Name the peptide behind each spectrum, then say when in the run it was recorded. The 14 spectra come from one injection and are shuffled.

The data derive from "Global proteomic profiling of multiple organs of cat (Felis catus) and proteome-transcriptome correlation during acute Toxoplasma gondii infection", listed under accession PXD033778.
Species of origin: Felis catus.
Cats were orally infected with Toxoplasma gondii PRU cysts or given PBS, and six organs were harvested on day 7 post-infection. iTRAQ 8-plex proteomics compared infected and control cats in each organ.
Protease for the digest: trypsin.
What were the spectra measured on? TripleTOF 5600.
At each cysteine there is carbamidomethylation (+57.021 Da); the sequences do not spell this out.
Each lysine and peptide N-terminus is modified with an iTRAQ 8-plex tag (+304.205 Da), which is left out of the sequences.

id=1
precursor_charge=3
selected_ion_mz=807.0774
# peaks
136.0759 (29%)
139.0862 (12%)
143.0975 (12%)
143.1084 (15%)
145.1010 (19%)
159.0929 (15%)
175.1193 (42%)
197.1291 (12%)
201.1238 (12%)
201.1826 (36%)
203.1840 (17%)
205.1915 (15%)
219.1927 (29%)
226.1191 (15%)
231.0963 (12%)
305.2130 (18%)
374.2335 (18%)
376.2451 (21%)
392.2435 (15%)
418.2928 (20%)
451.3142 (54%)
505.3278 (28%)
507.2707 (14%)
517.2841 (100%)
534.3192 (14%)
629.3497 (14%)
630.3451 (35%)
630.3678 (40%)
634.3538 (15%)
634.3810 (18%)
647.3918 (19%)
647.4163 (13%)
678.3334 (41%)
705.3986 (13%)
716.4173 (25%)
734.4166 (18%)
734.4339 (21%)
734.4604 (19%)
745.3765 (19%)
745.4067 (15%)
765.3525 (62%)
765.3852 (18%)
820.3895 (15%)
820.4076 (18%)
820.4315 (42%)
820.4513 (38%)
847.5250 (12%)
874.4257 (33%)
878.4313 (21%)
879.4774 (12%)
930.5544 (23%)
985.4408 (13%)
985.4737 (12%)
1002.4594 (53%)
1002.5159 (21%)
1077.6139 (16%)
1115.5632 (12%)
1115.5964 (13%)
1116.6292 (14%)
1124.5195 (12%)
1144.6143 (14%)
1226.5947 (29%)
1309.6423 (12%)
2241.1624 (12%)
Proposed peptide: AGTLSITEFADMLSGNAGGFR (confident)
Matched peaks:
175.1193 → y1
305.2130 → tag ion
376.2451 → b1
507.2707 → y5
534.3192 → b3
647.3918 → b4
678.3334 → y7
716.4173 → b5-H2O
734.4339 → b5
765.3525 → y8
847.5250 → b6
878.4313 → y9
930.5544 → b7-H2O
985.4737 → y19-NH3²⁺
1077.6139 → b8
1124.5195 → y11
Recorded at 53.0 min

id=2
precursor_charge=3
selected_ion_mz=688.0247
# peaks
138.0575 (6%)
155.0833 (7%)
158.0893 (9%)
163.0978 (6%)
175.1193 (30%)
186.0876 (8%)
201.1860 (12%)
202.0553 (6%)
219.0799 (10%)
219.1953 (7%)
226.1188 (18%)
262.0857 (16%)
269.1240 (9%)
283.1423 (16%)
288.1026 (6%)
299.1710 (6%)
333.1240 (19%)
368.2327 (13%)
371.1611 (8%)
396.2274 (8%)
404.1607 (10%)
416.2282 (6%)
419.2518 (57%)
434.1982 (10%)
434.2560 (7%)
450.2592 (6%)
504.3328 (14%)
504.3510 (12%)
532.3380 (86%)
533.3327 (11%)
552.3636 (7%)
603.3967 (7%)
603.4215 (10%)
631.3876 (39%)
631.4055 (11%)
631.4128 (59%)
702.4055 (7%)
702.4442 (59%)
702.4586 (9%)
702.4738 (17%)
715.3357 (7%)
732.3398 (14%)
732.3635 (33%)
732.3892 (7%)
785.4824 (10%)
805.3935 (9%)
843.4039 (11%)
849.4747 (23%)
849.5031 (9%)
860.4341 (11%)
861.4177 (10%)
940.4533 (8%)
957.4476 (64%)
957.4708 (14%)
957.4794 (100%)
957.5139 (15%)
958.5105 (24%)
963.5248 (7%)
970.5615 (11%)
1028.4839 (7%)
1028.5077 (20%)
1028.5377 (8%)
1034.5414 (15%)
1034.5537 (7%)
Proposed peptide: NLVAM(+15.99)NAAPQGLQSGDR (confident)
Matched peaks:
158.0893 → y1-NH3
175.1193 → y1
299.1710 → int QGL
333.1240 → int AM(+15.99)N
404.1607 → int AM(+15.99)NA
419.2518 → b1
434.1982 → y4
504.3510 → a2
532.3380 → b2
603.4215 → a3
631.4055 → b3
702.4442 → b4
715.3357 → y7-NH3
732.3635 → y7
785.4824 → b5-CH4SO
843.4039 → y8-NH3
849.4747 → b5
860.4341 → y8
940.4533 → y9-NH3
957.4708 → y9
963.5248 → b6
970.5615 → b7-CH4SO
1028.5077 → y10
1034.5537 → b7
Recorded at 23.5 min

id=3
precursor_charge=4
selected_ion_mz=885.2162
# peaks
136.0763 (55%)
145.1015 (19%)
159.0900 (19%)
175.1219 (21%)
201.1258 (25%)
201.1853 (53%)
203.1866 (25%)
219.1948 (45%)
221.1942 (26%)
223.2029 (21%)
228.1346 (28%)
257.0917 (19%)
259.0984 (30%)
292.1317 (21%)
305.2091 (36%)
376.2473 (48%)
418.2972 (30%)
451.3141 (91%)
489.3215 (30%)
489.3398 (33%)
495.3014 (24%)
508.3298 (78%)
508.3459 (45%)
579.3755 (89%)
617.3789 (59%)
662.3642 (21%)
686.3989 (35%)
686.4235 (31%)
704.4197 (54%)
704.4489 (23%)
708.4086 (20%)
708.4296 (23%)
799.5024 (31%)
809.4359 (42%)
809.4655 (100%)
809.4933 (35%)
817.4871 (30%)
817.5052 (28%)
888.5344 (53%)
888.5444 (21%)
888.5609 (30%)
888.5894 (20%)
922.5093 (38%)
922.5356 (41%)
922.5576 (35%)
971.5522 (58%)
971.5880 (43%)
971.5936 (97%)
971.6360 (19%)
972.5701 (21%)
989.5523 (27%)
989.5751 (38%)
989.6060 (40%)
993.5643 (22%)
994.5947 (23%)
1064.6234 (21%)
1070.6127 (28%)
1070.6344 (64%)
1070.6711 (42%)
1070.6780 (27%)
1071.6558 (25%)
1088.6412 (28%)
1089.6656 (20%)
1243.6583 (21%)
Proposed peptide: ALQSLATVFSSSGYQGETDLNAAITEAGK (confident)
Matched peaks:
136.0763 → imm. Y
376.2473 → b1
451.3141 → y1
489.3398 → b2
508.3459 → y2
579.3755 → y3
686.4235 → b4-H2O
704.4197 → b4
708.4296 → y4
799.5024 → b5-H2O
809.4655 → y5
817.5052 → b5
888.5444 → b6
922.5576 → y6
971.5880 → b7-H2O
972.5701 → b7-NH3
989.6060 → b7
1064.6234 → y8
1070.6344 → b8-H2O
1071.6558 → b8-NH3
1088.6412 → b8
Recorded at 52.4 min

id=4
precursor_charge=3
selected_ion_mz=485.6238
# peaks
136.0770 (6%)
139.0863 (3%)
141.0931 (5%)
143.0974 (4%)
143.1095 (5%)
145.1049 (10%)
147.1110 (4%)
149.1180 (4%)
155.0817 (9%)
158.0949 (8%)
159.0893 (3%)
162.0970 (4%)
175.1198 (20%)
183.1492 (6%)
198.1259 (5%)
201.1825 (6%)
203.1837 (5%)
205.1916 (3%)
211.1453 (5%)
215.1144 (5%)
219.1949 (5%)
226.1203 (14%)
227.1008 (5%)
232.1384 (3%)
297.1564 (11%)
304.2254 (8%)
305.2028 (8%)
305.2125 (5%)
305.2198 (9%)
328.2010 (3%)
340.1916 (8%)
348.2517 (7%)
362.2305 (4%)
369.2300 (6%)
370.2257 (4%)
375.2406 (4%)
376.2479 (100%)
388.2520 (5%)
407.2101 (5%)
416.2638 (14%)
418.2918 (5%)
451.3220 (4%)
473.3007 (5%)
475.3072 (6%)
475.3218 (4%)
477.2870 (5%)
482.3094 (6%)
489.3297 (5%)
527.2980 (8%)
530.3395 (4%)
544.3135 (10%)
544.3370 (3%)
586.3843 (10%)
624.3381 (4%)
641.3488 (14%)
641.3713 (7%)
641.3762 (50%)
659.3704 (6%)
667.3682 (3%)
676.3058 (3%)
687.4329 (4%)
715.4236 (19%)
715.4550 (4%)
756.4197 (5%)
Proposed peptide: APLEVPQALGR (confident)
Matched peaks:
158.0949 → y1-NH3
175.1198 → y1
183.1492 → int PL-CO
211.1453 → int PL
215.1144 → y2-NH3
232.1384 → y2
297.1564 → int PQA
305.2125 → tag ion
328.2010 → y3-NH3
348.2517 → a1
376.2479 → b1
416.2638 → y4
473.3007 → b2
527.2980 → y5-NH3
544.3135 → y5
586.3843 → b3
624.3381 → y6-NH3
641.3713 → y6
687.4329 → a4
715.4236 → b4
Recorded at 30.2 min

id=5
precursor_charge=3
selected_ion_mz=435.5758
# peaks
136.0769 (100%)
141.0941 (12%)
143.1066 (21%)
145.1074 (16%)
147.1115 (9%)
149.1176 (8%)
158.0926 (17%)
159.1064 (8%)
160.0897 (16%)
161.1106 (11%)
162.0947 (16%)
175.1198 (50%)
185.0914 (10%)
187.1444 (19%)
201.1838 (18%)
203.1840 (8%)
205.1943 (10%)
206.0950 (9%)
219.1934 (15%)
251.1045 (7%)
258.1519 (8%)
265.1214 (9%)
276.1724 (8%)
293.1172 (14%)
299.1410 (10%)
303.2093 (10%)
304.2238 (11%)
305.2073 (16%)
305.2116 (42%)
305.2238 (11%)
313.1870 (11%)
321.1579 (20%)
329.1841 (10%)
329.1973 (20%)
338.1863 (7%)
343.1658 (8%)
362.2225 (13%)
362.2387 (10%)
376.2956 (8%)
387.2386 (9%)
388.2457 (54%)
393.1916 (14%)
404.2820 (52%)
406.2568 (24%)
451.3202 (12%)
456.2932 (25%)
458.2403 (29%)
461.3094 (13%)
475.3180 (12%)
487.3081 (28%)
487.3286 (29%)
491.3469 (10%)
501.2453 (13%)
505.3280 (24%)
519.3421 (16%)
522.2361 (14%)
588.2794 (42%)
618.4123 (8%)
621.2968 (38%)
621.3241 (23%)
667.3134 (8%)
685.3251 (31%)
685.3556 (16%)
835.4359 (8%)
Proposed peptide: TLTPSYYR (confident)
Matched peaks:
136.0769 → imm. Y
158.0926 → y1-NH3
175.1198 → y1
305.2116 → tag ion
321.1579 → y2-NH3
338.1863 → y2
343.1658 → y5²⁺
406.2568 → b1
491.3469 → a2
501.2453 → y3
519.3421 → b2
588.2794 → y4
667.3134 → y5-H2O
685.3251 → y5
Recorded at 23.5 min

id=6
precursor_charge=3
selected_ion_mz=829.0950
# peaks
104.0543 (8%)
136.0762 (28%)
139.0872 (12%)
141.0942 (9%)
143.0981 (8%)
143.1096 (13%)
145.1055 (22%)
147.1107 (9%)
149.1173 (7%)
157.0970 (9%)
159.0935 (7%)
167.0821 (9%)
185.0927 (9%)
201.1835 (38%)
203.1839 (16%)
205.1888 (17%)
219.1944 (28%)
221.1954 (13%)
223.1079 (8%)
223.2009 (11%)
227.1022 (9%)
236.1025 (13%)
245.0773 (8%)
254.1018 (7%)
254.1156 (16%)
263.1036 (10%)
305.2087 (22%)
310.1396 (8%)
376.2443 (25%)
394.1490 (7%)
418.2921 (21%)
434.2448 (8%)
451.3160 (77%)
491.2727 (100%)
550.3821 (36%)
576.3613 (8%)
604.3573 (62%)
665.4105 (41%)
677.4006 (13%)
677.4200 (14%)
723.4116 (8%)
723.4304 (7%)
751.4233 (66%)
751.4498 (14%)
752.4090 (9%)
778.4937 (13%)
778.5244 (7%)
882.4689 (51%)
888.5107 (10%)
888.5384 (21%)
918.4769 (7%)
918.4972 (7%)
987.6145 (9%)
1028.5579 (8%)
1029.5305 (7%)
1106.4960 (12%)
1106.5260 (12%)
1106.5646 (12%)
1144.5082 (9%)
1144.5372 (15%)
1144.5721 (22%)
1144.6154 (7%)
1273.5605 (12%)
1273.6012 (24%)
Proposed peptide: ADIFMFDEPSSYLDVK (confident)
Matched peaks:
104.0543 → imm. M
136.0762 → imm. Y
157.0970 → int PS-CO
167.0821 → int PS-H2O
185.0927 → int PS
227.1022 → int EP
245.0773 → int DE
263.1036 → int FD
305.2087 → tag ion
376.2443 → b1
451.3160 → y1
491.2727 → b2
550.3821 → y2
576.3613 → a3
604.3573 → b3
665.4105 → y3
723.4304 → a4
751.4233 → b4
778.4937 → y4
882.4689 → b5
1029.5305 → b6
1144.5721 → b7
1273.6012 → b8
Recorded at 49.3 min

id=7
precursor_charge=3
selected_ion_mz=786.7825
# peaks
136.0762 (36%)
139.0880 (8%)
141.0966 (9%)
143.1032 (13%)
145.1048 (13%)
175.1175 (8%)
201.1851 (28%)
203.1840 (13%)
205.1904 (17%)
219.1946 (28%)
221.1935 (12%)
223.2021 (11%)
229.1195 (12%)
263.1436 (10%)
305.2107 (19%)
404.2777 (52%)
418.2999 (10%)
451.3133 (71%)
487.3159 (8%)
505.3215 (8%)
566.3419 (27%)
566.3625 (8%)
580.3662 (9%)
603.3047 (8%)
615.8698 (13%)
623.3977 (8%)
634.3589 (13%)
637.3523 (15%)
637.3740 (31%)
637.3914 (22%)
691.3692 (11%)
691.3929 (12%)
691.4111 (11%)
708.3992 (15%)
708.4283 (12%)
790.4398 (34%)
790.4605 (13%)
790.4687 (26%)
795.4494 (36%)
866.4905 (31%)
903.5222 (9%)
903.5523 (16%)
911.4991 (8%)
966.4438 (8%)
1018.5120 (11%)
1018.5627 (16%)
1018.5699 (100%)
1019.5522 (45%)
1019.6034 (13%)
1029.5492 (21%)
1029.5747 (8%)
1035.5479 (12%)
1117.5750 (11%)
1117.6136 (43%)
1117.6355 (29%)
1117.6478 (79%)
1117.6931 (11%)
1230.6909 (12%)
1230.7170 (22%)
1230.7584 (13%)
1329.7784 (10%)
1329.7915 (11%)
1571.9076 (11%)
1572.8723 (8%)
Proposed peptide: VTEGVLDVIVYASAADK (confident)
Matched peaks:
136.0762 → imm. Y
229.1195 → int LD
305.2107 → tag ion
404.2777 → b1
451.3133 → y1
487.3159 → b2-H2O
505.3215 → b2
566.3419 → y2
634.3589 → b3
637.3740 → y3
691.3929 → b4
708.4283 → y4
790.4605 → b5
795.4494 → y5
866.4905 → y6
903.5523 → b6
1018.5699 → b7
1029.5492 → y7
1117.6355 → b8
1230.7170 → b9
1329.7915 → b10
Recorded at 52.5 min

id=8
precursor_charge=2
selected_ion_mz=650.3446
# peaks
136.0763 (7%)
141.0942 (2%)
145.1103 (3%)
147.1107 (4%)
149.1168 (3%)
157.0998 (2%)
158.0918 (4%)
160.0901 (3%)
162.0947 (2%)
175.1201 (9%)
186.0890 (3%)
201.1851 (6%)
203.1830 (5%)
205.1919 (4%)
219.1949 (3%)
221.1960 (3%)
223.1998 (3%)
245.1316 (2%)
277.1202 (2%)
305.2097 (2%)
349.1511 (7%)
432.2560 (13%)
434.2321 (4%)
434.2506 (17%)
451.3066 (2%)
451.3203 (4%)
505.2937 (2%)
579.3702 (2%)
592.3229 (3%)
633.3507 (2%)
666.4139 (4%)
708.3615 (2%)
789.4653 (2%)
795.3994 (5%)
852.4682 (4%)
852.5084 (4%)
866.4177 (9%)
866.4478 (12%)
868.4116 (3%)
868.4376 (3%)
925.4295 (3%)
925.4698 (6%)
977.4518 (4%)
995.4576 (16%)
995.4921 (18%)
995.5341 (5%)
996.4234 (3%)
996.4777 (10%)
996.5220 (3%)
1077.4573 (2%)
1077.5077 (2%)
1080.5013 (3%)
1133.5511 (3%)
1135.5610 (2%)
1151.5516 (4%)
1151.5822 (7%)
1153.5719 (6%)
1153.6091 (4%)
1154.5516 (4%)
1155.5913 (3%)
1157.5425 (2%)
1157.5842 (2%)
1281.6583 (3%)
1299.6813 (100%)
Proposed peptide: EASFEGISR (confident)
Matched peaks:
158.0918 → y1-NH3
175.1201 → y1
432.2560 → y4
434.2506 → b1
505.2937 → b2
592.3229 → b3
708.3615 → y6
795.3994 → y7
866.4478 → y8
868.4376 → b5
925.4698 → b6
1299.6813 → precursor
Recorded at 24.1 min

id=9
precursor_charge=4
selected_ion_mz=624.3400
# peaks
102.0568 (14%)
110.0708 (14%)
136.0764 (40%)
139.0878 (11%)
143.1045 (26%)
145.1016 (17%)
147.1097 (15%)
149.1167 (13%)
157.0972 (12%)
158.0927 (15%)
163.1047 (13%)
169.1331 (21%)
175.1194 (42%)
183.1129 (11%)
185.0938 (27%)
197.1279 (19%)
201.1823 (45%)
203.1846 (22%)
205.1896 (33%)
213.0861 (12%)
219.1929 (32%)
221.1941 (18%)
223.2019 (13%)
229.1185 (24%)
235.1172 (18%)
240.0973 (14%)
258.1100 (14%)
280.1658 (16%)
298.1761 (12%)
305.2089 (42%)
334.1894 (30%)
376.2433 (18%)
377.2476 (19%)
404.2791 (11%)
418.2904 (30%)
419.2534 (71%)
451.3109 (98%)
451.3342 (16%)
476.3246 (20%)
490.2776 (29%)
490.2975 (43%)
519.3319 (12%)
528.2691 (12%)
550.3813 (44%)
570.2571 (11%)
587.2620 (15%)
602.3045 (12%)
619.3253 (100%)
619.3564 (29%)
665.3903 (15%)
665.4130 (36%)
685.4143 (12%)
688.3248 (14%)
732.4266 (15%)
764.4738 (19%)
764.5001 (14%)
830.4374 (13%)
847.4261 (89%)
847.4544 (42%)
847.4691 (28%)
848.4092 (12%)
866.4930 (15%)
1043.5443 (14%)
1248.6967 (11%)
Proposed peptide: NAELDPVTTEEQVVDVK (confident)
Matched peaks:
280.1658 → int PVT-H2O
298.1761 → int PVT
305.2089 → tag ion
419.2534 → b1
451.3109 → y1
490.2975 → b2
550.3813 → y2
602.3045 → b3-NH3
619.3253 → b3
665.4130 → y3
732.4266 → b4
764.4738 → y4
847.4544 → b5
1043.5443 → b7
Recorded at 33.5 min

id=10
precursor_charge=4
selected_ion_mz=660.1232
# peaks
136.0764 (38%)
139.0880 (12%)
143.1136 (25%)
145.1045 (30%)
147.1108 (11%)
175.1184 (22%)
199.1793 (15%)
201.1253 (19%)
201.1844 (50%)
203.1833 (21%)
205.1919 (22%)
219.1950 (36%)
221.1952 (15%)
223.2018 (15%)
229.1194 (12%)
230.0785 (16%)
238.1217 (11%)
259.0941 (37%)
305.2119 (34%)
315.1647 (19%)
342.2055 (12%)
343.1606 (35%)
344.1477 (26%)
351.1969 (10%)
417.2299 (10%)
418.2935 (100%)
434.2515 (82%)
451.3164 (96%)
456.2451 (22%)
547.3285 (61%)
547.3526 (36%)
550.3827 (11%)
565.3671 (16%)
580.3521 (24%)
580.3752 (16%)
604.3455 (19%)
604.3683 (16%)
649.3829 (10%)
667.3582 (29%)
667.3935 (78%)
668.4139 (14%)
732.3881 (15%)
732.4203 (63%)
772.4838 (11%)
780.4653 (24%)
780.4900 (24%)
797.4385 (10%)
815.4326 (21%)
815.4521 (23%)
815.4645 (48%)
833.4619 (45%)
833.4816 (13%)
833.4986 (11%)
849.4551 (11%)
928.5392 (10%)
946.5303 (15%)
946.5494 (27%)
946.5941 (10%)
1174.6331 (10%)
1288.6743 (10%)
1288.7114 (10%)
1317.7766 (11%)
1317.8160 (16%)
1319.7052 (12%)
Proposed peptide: ELGQTLIDGGILDDIISEK (confident)
Matched peaks:
230.0785 → int DGG
305.2119 → tag ion
343.1606 → int IDGG
434.2515 → b1
451.3164 → y1
547.3285 → b2
580.3521 → y2
604.3683 → b3
649.3829 → y3-H2O
667.3935 → y3
732.4203 → b4
780.4653 → y4
815.4521 → b5-H2O
833.4619 → b5
928.5392 → b6-H2O
946.5494 → b6
1288.7114 → b10
Recorded at 52.1 min

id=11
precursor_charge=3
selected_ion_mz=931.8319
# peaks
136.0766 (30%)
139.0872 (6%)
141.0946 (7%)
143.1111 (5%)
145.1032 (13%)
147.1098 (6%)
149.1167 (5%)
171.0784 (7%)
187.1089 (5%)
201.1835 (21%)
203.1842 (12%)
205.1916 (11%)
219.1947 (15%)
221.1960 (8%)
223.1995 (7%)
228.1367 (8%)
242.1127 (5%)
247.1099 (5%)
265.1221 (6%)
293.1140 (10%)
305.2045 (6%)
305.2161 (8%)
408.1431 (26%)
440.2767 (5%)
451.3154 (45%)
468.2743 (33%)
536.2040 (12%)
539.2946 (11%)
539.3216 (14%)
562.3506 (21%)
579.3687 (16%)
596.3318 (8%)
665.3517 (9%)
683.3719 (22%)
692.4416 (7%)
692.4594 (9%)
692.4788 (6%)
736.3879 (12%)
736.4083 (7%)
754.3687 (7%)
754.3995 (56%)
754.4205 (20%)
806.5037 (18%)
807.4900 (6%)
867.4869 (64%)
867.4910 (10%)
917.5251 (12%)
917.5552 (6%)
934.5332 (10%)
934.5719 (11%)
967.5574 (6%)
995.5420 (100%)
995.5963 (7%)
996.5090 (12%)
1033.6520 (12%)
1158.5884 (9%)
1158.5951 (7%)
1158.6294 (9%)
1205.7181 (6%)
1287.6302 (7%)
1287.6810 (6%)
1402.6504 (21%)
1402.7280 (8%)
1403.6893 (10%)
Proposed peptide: YAGSALQYEDVSTAVQNLQK (confident)
Matched peaks:
136.0766 → imm. Y
187.1089 → int VS
293.1140 → int YE
440.2767 → a1
451.3154 → y1
468.2743 → b1
539.3216 → b2
562.3506 → y2-NH3
579.3687 → y2
596.3318 → b3
665.3517 → b4-H2O
683.3719 → b4
692.4594 → y3
736.3879 → b5-H2O
754.3995 → b5
806.5037 → y4
867.4869 → b6
917.5251 → y5-NH3
934.5719 → y5
995.5420 → b7
1158.5951 → b8
1205.7181 → y8
1287.6302 → b9
Recorded at 39.5 min

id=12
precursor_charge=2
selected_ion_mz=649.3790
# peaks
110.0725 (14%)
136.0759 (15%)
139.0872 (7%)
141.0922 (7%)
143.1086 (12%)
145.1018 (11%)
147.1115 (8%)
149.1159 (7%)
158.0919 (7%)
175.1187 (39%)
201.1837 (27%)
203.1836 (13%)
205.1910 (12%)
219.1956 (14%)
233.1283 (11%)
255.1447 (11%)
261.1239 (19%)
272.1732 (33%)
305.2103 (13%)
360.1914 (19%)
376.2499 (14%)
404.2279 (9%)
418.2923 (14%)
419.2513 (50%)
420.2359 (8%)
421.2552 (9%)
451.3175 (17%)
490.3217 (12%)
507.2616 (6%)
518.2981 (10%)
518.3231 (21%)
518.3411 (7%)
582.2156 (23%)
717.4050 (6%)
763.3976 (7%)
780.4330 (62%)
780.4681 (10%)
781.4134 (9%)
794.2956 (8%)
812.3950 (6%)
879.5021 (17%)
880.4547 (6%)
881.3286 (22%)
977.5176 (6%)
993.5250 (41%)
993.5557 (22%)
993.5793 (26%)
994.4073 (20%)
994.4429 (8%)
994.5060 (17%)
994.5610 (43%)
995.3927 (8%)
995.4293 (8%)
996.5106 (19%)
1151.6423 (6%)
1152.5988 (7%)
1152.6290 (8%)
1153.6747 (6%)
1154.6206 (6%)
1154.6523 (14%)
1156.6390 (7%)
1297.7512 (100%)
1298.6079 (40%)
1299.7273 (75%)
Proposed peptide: NVPYVFVR (confident)
Matched peaks:
136.0759 → imm. Y
158.0919 → y1-NH3
175.1187 → y1
305.2103 → tag ion
360.1914 → int VPY
404.2279 → y3-NH3
419.2513 → b1
421.2552 → y3
490.3217 → a2
507.2616 → int PYVF
518.3231 → b2
780.4330 → y6
879.5021 → y7
1297.7512 → precursor
Recorded at 31.6 min

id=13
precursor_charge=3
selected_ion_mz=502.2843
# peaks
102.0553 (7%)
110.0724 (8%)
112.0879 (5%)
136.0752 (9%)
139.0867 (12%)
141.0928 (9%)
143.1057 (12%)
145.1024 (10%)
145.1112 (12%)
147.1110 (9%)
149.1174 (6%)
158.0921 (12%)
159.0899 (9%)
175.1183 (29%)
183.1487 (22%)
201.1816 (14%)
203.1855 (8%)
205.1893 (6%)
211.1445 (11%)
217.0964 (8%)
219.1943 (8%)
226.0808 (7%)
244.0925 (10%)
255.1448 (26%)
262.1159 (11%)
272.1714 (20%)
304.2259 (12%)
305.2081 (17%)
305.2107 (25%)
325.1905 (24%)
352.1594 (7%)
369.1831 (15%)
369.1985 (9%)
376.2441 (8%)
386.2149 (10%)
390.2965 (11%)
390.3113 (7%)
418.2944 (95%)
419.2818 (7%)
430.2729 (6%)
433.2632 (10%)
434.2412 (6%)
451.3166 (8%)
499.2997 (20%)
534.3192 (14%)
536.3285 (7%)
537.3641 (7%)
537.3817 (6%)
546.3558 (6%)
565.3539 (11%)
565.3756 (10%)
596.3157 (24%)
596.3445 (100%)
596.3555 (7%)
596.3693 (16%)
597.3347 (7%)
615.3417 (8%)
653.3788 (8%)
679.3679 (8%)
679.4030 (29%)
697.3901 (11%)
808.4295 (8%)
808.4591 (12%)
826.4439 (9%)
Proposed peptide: IFNETPINPR (confident)
Matched peaks:
102.0553 → imm. E
112.0879 → imm. R-NH3
158.0921 → y1-NH3
175.1183 → y1
255.1448 → y2-NH3
272.1714 → y2
305.2107 → tag ion
369.1831 → y3-NH3
386.2149 → y3
390.2965 → a1
418.2944 → b1
499.2997 → y4
537.3641 → a2
565.3756 → b2
596.3555 → y5
679.4030 → b3
697.3901 → y6
808.4295 → y7-H2O
808.4591 → b4
826.4439 → y7
Recorded at 32.0 min

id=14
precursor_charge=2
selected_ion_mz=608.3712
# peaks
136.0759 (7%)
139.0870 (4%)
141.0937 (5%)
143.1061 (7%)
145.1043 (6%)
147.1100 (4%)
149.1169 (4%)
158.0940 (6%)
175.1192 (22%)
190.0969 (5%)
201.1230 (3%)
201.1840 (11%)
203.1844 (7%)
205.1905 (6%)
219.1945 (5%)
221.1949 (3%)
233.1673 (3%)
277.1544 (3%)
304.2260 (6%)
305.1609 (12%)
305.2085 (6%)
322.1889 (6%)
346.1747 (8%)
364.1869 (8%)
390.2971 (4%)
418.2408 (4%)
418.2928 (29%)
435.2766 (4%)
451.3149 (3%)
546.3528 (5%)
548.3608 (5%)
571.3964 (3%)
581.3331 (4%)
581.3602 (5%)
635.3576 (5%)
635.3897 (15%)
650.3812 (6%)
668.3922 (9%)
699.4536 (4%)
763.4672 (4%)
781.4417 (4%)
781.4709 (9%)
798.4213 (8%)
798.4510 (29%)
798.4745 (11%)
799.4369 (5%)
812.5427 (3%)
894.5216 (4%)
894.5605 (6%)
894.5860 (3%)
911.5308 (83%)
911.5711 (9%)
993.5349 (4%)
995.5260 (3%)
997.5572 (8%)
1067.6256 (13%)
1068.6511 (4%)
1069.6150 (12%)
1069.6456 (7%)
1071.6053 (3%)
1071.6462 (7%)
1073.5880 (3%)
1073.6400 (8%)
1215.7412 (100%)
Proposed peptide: LYSLLFR (confident)
Matched peaks:
136.0759 → imm. Y
158.0940 → y1-NH3
175.1192 → y1
305.1609 → y2-NH3
322.1889 → y2
346.1747 → int YSL-H2O
364.1869 → int YSL
390.2971 → a1
418.2408 → y3-NH3
418.2928 → b1
435.2766 → y3
548.3608 → y4
581.3602 → b2
635.3897 → y5
650.3812 → b3-H2O
668.3922 → b3
763.4672 → b4-H2O
781.4709 → b4
798.4510 → y6
894.5605 → b5
1215.7412 → precursor
Recorded at 50.7 min